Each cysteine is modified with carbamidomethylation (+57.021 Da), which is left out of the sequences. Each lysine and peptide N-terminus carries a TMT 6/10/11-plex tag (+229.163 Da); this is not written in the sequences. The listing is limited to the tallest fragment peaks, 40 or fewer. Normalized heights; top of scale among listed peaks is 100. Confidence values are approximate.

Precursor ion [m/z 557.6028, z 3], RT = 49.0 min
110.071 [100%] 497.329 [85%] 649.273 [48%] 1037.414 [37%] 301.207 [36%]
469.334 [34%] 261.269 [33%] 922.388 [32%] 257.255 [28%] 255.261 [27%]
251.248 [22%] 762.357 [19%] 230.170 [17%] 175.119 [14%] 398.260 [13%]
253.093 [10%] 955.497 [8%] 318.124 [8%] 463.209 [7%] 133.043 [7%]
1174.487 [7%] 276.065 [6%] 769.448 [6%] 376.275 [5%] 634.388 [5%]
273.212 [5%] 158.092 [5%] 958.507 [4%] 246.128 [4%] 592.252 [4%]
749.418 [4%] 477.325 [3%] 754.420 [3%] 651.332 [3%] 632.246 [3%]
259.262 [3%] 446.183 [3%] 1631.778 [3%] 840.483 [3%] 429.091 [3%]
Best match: APVHDCIGEQCR, probability 99%
Explained intensity: 75%
Backbone bonds with an ion: 10 of 11
Neutral mass: 1669.787 Da
Residues whose order the peaks leave open: Q10-C11
Peak identities:
ion	m/z
imm(H)	110.071
b3	497.329
y5	649.273
y8	1037.414
b1	301.207
a3	469.334
y7	922.388
y6	762.357
tag ion	230.170
y1	175.119
b2	398.260
internal HD	253.093
y2-NH3	318.124
y3	463.209
imm(C(cam))	133.043
internal DC	276.065
b4	634.388
a1	273.212
y1-NH3	158.092
y4	592.252
b5	749.418
y5-NH3	632.246
y3-NH3	446.183

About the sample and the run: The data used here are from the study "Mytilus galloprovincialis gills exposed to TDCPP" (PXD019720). The sample analysed here came from Mytilus galloprovincialis. The sample: run type: fraction series; material: gills; mixed conditions: control, solvent control (acetone) and TDCPP 10 µg/L at 7 and 28 days; extract: high pH reversed-phase peptide fraction; fraction: fraction 2. Proteins were subjected to digestion with trypsin. MS instrument: LTQ Orbitrap Elite.